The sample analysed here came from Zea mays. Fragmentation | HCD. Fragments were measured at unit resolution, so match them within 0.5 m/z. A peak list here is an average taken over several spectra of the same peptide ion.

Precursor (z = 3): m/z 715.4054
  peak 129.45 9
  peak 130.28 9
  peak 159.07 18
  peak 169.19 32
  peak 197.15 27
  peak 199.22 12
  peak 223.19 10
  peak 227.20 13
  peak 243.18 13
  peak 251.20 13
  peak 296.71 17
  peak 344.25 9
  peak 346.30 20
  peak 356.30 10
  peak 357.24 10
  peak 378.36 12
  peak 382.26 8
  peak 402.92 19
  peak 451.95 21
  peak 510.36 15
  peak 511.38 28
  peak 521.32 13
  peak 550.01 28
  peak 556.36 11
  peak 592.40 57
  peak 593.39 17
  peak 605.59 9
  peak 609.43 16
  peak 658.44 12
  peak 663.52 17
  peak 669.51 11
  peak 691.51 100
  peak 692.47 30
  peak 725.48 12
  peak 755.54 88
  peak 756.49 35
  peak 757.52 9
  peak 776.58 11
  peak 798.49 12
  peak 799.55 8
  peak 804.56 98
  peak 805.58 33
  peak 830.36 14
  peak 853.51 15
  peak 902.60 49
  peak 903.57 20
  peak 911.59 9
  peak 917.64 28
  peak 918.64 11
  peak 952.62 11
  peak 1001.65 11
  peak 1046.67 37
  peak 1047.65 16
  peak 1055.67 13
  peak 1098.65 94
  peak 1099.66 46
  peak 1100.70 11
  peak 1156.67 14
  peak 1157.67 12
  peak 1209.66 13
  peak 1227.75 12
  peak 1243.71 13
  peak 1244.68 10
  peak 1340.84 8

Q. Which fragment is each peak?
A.
y4 511.38
y5 +F 658.44
y6 +P 755.54
y6++ 378.36
y7 +F 902.60
y7++ 451.95
y8 +V 1001.65
y9 +P 1098.65
y9++ 550.01
y10 +E 1227.75
y11 +L 1340.84
b2 +HL 251.20
b5 +GVN 521.32
b6 +A 592.40
b6++ 296.71
b7 +V 691.51
b7++ 346.30
b8 +L 804.56
b8++ 402.92
b9 +L 917.64
b10 +E 1046.67
y3-H2O 356.30
y10-H2O++ 605.59
a2 223.19
a8 776.58
b6 M+1 593.39
b7 M+1 692.47
y6 M+1 756.49
b8 M+1 805.58
y7 M+1 903.57
b9 M+1 918.64
b10 M+1 1047.65
y9 M+1 1099.66

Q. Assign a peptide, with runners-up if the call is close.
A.
- HLGVNAVLLEPVFPFHQVK | 99%